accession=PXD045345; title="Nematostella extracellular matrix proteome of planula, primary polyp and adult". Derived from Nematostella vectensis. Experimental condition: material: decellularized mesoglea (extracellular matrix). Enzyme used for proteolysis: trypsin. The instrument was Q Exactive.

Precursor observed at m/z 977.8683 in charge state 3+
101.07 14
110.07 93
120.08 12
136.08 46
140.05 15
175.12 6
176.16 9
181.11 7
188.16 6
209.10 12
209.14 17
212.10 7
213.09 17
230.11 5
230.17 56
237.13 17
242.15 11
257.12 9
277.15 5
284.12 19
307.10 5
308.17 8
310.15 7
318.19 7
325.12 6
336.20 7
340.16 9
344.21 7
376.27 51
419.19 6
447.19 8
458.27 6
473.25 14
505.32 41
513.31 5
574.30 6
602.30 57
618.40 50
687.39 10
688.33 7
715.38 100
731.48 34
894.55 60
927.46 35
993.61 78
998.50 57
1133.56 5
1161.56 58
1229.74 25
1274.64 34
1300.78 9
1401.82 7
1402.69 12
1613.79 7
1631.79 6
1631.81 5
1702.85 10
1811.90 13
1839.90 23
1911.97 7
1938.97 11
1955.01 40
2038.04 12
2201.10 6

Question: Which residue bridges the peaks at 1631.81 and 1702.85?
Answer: They sit 71.04 apart, and that matches alanine (A) (residue mass 71.04).

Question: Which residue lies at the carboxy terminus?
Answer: It is lysine (K).

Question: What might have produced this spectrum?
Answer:
  (+229.16)-NEEIPDAYLQQTAHVVYIIEK(+229.16) (prob. 99%)

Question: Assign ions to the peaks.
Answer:
715.38 → b4
110.07 → imm H
993.61 → y6
894.55 → y5
1161.56 → b8
602.30 → b3
998.50 → b7
230.17 → cleaved tag
376.27 → y1
618.40 → y3
136.08 → imm Y
505.32 → y2
927.46 → b6
731.48 → y4
1274.64 → b9
1229.74 → y8
1839.90 → b14
284.12 → PDA internal
237.13 → HV internal
209.14 → HV-CO internal
213.09 → PD internal
473.25 → b2
101.07 → imm Q
1811.90 → a14
1402.69 → b10
2038.04 → b16
209.10 → AH internal
1938.97 → b15
242.15 → LQ internal
687.39 → a4
1702.85 → b13
1300.78 → y9
257.12 → QQ internal
308.17 → AHV internal
447.19 → PDAY internal
181.11 → AH-CO internal
344.21 → b1
688.33 → PDAYLQ internal
212.10 → QT-H2O internal
336.20 → HVV internal
1613.79 → b12-H2O
1401.82 → y10
310.15 → TAH internal
574.30 → a3
2201.10 → b17
277.15 → YL internal
1133.56 → a8
1631.81 → b12
230.11 → QT internal